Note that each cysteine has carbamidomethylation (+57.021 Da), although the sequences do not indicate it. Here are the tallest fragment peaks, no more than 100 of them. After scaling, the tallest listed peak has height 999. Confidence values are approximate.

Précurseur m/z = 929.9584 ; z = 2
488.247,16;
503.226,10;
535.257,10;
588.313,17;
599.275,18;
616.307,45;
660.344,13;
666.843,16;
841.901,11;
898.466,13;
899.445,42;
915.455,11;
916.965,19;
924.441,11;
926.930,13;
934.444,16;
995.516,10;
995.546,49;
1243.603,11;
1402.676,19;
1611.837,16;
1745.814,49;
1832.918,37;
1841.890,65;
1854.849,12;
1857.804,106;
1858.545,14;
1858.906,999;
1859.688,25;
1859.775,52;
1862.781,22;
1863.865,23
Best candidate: IPYNGAPGQEMLQDAVR
Estimated confidence: very likely, 90%
Formula: C80H127N23O26S | Error: -1.1 ppm | Matched intensity: 65% | Bonds covered: 4 of 16 | Species: Akkermansia muciniphila | Residues the ladder does not order: P2-N4, G5-A6, P7-L12, Q13-R17
Annotated peaks: 488.247: b4 | 588.313: y5 | 599.275: b6-NH3 | 616.307: b6 | 1243.603: y11 | 1745.814: y16 | 1858.906: prec

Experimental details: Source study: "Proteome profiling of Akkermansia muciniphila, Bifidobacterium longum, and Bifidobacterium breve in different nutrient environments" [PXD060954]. Biological source: Akkermansia muciniphila ATCC BAA-835. Cell pellets lysed in 8 M urea, reduced, FASP alkylation and trypsin digestion, C18 ZipTip desalting; nanoElute C18 (25 cm Aurora) separation on a timsTOF Pro in positive DDA-PASEF mode; spectral counting (NSAF) quantification. Sample details: strain: ATCC BAA-835; treatment: monoculture; medium: BHI base medium; material: cell pellet; time: 24 h. Proteolysis: trypsin. The mass spectrometer used for acquisition was timsTOF Pro.